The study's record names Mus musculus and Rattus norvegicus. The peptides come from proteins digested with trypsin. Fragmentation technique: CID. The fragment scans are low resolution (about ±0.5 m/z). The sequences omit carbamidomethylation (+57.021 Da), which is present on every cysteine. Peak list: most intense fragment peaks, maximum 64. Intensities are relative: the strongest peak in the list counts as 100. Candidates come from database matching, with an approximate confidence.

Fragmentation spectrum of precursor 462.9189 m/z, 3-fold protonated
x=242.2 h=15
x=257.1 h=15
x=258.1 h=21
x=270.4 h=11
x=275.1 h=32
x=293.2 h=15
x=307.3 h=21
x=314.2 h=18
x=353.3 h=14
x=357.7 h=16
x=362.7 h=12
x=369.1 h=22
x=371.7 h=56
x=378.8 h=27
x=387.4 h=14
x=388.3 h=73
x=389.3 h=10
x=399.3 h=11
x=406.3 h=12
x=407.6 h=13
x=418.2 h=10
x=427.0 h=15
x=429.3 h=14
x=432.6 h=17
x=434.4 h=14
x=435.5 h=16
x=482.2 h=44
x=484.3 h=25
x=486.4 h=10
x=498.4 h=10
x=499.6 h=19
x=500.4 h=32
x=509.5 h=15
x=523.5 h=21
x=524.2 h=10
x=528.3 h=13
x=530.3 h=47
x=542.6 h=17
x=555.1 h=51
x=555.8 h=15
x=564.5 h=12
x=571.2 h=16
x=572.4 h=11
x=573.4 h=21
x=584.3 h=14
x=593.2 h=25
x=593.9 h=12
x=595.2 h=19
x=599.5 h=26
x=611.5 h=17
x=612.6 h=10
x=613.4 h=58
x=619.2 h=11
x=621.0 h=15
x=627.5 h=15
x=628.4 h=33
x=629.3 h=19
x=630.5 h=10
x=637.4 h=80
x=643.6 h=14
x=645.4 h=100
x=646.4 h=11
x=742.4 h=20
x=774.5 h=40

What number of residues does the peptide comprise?
The peptide is 13 residues long.

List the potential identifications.
EEEEKVAAILGAK
Est. probability: 99%
Next best: nothing close

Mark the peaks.
ion	m/z
y3-H2O	257.1
y3-NH3	258.1
y3	275.1
y8²⁺	371.7
y4	388.3
y4 isotope	389.3
y5-NH3	484.3
b9²⁺ or y10²⁺	500.4
b5	645.4
b5 isotope	646.4
y8	742.4

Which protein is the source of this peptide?
OTU domain-containing protein 6A (Otud6a, Q6IE21, Mus musculus), residues 128 to 140; the same sequence is also encoded elsewhere (other genes: 2).

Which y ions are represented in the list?
y3, y4 and y8.

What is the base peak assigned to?
The peak at m/z 645.4 is the ion b5, which here means the first 5 residues (EEEEK), charge 1+.

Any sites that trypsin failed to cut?
Missed sites: 1, after K5.